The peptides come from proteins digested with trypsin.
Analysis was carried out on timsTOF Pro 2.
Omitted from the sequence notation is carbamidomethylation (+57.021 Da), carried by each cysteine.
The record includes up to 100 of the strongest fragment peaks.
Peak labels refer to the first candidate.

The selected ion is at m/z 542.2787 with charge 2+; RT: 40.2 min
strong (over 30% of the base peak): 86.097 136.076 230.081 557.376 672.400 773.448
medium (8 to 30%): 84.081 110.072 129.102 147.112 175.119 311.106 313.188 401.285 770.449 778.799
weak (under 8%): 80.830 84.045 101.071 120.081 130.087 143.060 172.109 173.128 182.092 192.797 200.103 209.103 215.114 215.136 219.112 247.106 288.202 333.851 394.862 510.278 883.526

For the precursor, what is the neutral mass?
1082.543 Da, where the mass equals 2 times (m/z − 1.00728).

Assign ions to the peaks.
y1: 175.12
y2: 288.20
y3: 401.29
y5: 557.38
y6: 672.40
y7: 773.45
b2: 311.11
b2-CH4SO: 247.11
precursor-CH4SO++: 510.28
Imm-L/I: 86.10
Imm-Y: 136.08

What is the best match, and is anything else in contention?
YM(ox)TDGVLLR
Conf.: 0.99

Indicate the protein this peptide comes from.
RNA helicase (GSPATT00013345001, A0D4B2), residues 412 to 420 (not unique: other genes encoding it, 1).